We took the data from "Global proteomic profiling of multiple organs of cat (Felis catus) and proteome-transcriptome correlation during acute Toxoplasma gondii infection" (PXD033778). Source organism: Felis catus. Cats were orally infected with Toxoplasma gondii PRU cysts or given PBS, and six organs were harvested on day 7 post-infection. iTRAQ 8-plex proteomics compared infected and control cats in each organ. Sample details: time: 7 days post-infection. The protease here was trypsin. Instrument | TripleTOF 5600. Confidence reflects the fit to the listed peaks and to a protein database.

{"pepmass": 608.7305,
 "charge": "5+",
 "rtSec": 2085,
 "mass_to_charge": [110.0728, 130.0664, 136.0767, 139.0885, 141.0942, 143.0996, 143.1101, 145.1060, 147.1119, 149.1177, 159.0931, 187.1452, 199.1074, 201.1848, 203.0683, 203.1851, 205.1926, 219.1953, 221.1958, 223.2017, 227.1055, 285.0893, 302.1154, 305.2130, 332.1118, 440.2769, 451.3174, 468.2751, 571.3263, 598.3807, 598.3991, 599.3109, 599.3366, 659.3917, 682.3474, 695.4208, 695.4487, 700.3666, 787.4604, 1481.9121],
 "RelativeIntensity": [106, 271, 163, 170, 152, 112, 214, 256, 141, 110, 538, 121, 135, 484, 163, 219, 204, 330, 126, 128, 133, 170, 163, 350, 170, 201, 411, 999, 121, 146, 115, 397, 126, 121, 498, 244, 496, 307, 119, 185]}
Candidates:
#1 (+304.21)-YMTISDEWDIPEK(+304.21)QPFK(+304.21) (90%)
Precursor error: -1.0 ppm | Explained intensity: 53% | Bond coverage: 7 of 16 | Source protein: Eukaryotic translation initiation factor 3 subunit B (EIF3B, A0ABI7W587) | Species: Felis catus | Neutral mass: 3038.616 Da | Stretches of unproven order: I4-I10, P11-Q14
Labelled peaks:
imm Y: 136.08
imm W: 159.09
int. WD: 302.12
tag ion: 305.21
a1: 440.28
y1: 451.32
b1: 468.28
a2: 571.33
y2: 598.38
b2: 599.31
b3-H2O: 682.35
y3: 695.45
b3: 700.37
int. PEK(+304.21)Q: 787.46
y7: 1481.91